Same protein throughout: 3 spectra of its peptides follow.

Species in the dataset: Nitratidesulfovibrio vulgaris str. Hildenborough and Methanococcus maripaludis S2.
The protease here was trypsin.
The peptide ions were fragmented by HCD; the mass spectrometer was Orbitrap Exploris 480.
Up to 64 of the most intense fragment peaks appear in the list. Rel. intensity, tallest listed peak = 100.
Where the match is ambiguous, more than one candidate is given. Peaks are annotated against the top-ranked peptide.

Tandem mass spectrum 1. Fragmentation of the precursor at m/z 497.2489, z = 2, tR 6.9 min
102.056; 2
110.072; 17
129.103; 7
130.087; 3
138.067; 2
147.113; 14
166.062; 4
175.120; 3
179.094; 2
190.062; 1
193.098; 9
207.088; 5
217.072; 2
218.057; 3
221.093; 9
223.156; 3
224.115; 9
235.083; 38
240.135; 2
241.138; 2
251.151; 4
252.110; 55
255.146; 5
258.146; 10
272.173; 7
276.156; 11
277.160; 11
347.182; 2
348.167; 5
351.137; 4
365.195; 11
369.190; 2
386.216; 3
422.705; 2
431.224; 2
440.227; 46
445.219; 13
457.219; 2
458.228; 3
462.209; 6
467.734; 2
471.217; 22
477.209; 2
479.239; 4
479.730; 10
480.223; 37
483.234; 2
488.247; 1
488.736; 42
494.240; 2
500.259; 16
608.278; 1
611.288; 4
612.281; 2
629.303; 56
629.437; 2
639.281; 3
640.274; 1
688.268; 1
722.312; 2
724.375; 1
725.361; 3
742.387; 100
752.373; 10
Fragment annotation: 102.056 (imm E), 110.072 (imm H), 175.120 (y1), 223.156 (int(HL-28)), 224.115 (a2), 235.083 (b2-17), 251.151 (int(HL)), 252.110 (b2), 255.146 (y2-17), 272.173 (y2), 347.182 (b3-18), 348.167 (b3-17), 365.195 (b3), 369.190 (y3-17), 386.216 (y3), 431.224 (y7-18^2+), 440.227 (y7^2+), 477.209 (b4-17), 483.234 (y4-17), 488.247 (precursor-18^2+), 488.736 (precursor-17^2+), 494.240 (b4), 500.259 (y4), 608.278 (b5), 611.288 (y5-18), 612.281 (y5-17), 629.303 (y5), 724.375 (y6-18), 725.361 (y6-17), 742.387 (y6)
First choice: NHLENNPR (99%)

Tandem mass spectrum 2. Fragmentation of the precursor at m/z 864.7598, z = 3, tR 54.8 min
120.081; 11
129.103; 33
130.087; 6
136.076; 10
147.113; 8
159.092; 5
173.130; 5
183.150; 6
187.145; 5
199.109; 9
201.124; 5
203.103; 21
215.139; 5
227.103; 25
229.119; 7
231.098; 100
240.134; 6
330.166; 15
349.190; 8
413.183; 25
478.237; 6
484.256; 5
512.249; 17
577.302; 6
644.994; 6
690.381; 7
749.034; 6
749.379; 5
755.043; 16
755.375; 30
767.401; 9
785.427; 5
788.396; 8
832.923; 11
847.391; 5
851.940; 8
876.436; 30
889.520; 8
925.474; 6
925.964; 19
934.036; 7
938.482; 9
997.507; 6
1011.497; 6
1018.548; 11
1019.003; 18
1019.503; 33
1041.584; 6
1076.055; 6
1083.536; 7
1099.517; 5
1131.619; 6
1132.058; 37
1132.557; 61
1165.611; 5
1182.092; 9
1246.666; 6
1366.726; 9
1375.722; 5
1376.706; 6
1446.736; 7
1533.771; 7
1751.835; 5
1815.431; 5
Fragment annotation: 129.103 (y1-18), 130.087 (y1-17), 147.113 (y1), 159.092 (imm W), 199.109 (int(PE-28)), 201.124 (y2-17), 203.103 (a2), 227.103 (int(PE)), 229.119 (int(EV)), 231.098 (b2), 330.166 (b3), 349.190 (y3), 413.183 (int(PEW)), 478.237 (y4), 512.249 (int(VPEW)), 577.302 (y5), 690.381 (y6), 755.043 (y20^3+), 755.375 (y20^3+ 13C), 767.401 (y14^2+), 832.923 (y15^2+), 876.436 (y16^2+), 889.520 (y8), 925.964 (y17^2+), 1018.548 (y9), 1019.003 (y18^2+), 1019.503 (y18^2+ 13C), 1083.536 (y19^2+), 1132.058 (y20^2+), 1132.557 (y20^2+ 13C), 1246.666 (y11), 1375.722 (y12), 1446.736 (y13), 1533.771 (y14), 1751.835 (y16)
First choice: TEVPEWVSMSAEDIEAKIVEMAK (99%)

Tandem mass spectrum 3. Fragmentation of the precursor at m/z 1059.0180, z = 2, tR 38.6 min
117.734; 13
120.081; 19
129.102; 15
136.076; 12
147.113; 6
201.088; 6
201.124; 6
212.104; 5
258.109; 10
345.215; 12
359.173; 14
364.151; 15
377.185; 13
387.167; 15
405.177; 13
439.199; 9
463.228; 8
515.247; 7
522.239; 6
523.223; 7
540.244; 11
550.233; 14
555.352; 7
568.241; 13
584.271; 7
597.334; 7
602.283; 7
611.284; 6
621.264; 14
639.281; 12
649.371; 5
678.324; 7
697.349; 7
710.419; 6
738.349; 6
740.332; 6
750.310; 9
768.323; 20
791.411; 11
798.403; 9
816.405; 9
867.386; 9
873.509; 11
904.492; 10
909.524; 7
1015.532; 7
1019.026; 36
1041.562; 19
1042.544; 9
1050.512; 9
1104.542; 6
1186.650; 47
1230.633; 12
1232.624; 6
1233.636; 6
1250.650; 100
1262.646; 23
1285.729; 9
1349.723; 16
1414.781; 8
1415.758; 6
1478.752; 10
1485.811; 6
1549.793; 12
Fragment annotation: 120.081 (imm F), 129.102 (y1-18), 136.076 (imm Y), 147.113 (y1), 201.088 (b2), 258.109 (b3), 364.151 (int(YAE)), 377.185 (a4), 387.167 (b4-18), 405.177 (b4), 439.199 (int(AGFY)), 522.239 (int(FNLM(+15.99))), 540.244 (a5), 550.233 (b5-18), 568.241 (b5), 602.283 (int(PEDLF)), 611.284 (a6), 621.264 (b6-18), 639.281 (b6), 649.371 (y5), 740.332 (a7), 750.310 (b7-18), 768.323 (b7), 867.386 (b8), 909.524 (y7), 1050.512 (precursor-17^2+), 1186.650 (y10-64), 1232.624 (y10-18), 1233.636 (y10-18 13C), 1250.650 (y10), 1349.723 (y11), 1478.752 (y12), 1549.793 (y13)
First choice: EAGFYAEVPEDLFNLM(+15.99)KK (99%)

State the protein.
Small ribosomal subunit protein uS15 (rps15, Q6LWX5, Methanococcus maripaludis).

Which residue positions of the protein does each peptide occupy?
TEVPEWVSMSAEDIEAKIVEMAK (20-42), EAGFYAEVPEDLFNLMKK (77-94), NHLENNPR (100-107).

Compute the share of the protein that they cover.
Of 151 residues, they cover 49 (32%).